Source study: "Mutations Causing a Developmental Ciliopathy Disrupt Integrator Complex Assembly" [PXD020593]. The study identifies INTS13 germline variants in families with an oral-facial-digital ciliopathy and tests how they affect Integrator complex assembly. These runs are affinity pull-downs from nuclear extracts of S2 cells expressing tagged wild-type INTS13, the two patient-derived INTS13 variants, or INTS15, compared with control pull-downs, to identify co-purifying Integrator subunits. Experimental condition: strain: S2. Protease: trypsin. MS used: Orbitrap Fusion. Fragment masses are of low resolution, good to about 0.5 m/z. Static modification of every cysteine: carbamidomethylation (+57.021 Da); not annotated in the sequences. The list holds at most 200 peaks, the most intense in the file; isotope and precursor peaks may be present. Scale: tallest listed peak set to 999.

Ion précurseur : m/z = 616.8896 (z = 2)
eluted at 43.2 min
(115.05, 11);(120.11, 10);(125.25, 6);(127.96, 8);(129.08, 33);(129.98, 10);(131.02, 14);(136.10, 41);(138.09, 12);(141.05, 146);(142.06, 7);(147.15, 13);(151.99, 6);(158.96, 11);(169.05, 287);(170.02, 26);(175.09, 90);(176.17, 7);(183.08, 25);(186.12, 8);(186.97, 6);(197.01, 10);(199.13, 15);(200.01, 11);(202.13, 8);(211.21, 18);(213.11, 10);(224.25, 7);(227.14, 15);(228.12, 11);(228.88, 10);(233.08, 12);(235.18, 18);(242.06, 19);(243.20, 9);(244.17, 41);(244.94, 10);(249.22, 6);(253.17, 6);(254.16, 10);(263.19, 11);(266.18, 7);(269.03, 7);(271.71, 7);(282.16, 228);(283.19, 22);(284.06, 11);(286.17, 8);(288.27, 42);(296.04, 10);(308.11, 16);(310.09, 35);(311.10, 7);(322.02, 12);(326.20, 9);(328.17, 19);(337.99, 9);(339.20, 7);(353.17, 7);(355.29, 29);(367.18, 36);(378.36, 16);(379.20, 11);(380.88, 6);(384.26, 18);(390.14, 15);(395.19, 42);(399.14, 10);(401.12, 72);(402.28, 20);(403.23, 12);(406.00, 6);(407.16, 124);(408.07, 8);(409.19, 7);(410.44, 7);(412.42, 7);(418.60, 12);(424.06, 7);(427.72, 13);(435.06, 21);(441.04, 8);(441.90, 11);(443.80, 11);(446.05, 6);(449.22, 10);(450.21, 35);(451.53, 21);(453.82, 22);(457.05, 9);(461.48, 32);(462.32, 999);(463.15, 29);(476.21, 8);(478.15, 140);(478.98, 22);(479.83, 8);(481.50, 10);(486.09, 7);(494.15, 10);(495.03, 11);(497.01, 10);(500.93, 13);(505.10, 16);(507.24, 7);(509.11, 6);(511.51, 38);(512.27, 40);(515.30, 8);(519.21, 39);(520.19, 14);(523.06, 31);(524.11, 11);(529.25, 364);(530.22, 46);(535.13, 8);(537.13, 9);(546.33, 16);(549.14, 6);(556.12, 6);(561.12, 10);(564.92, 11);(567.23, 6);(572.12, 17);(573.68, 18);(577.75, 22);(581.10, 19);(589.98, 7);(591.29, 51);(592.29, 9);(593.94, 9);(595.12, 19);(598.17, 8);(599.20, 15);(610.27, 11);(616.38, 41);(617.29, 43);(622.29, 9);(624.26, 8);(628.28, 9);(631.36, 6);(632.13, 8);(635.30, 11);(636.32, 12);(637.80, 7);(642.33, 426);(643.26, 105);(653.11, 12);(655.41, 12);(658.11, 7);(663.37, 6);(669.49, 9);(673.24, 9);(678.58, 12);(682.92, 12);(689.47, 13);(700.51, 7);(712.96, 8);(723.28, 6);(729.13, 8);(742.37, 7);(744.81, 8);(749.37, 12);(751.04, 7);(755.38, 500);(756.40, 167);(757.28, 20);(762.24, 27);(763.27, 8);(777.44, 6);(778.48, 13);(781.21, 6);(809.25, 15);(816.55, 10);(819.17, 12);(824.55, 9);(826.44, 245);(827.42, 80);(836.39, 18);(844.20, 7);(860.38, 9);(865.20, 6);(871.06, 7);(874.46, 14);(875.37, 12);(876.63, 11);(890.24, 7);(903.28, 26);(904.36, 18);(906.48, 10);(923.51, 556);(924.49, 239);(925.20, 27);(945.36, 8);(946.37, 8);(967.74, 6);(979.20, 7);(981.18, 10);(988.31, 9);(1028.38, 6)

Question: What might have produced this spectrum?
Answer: (pyro)-QVVPALIQLLR
ID confidence: 99%
Other contenders: none in contention

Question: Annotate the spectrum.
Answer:
| m/z | ion |
|---|---|
| 462.32 | y8 2+ |
| 923.51 | y8 |
| 755.38 | y6 |
| 642.33 | y5 |
| 529.25 | y4 |
| 826.44 | y7 |
| 924.49 | y8 iso1 |
| 282.16 | a3 |
| 756.40 | y6 iso1 |
| 478.15 | b5 |
| 407.16 | b4 |
| 643.26 | y5 iso1 |
| 175.09 | y1 |
| 827.42 | y7 iso1 |
| 401.12 | y3 |
| 591.29 | b6 |
| 530.22 | y4 iso1 |
| 288.27 | y2 |
| 512.27 | y4-NH3 |
| 450.21 | a5 |
| 310.09 | b3 |
| 183.08 | a2 |
| 478.98 | b5 iso1 |
| 402.28 | y3 iso1 |
| 592.29 | b6 iso1 |
| 408.07 | b4 iso1 |

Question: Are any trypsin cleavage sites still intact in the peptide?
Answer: None present.

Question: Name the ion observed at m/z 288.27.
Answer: The annotation at m/z 288.27 is y2, which stands for the last 2 residues (LR), charge 1+.

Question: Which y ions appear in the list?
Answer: y1, y2, y3, y4, y5, y6, y7 and y8.

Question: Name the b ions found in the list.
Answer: b3, b4, b5 and b6.